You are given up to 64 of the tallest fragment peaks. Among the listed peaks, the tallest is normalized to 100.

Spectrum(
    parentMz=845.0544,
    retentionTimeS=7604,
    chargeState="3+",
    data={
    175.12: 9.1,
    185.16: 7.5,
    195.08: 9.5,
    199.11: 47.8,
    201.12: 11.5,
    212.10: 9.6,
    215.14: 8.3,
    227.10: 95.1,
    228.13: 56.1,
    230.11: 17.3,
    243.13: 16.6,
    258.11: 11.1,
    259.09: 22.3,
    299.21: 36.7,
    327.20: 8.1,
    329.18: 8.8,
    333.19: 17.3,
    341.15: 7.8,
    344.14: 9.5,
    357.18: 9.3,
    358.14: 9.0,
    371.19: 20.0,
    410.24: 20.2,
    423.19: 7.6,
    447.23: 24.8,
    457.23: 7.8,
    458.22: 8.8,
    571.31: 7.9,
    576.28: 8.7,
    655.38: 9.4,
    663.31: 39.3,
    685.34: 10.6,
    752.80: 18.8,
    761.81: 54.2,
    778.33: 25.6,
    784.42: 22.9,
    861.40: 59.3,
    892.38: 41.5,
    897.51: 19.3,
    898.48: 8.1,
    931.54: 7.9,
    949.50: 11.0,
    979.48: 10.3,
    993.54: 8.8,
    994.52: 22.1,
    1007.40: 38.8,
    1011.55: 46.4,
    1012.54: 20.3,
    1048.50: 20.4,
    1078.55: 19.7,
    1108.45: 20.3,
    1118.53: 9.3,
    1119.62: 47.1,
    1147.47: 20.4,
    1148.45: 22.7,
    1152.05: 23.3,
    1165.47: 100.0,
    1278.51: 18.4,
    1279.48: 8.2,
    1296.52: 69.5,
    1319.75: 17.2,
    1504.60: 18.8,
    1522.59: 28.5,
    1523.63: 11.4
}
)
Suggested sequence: VAGVSLQELNPEMGTDNDSENWK [0.99]
Formula: C106H165N29O41S | Calculated monoisotopic mass: 2532.1438 Da | Mass error: -1.0 ppm | Explained intensity: 72% | From protein: L-lactate dehydrogenase B chain (LDHB, P07195) | Species: Homo sapiens | Measured neutral mass: 2532.141 Da
Ion assignments: 199.11 -> int PE-CO; 201.12 -> int SL; 212.10 -> int NP; 215.14 -> int EL-CO; 227.10 -> int PE; 228.13 -> b3; 230.11 -> int QE-CO; 243.13 -> int EL; 258.11 -> int QE; 299.21 -> a4; 327.20 -> b4; 329.18 -> int SLQ; 333.19 -> y2; 341.15 -> int NPE; 357.18 -> int ELN; 358.14 -> int PEM; 371.19 -> int LQE; 447.23 -> y3; 458.22 -> int SLQE; 576.28 -> y4; 655.38 -> b7; 663.31 -> y5; 752.80 -> y13-H2O^2; 761.81 -> y13^2; 778.33 -> y6; 784.42 -> b8; 892.38 -> y7; 897.51 -> b9; 993.54 -> b10-H2O; 994.52 -> b10-NH3; 1007.40 -> y8; 1011.55 -> b10; 1108.45 -> y9; 1147.47 -> y10-H2O; 1148.45 -> y10-NH3; 1165.47 -> y10; 1278.51 -> y11-H2O; 1279.48 -> y11-NH3; 1296.52 -> y11; 1504.60 -> y13-H2O

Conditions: The sample derives from Homo sapiens. The sample: material: cultured cells; medium: RPMI 1640 with 10% fetal calf serum. Spectra were acquired by HCD fragmentation.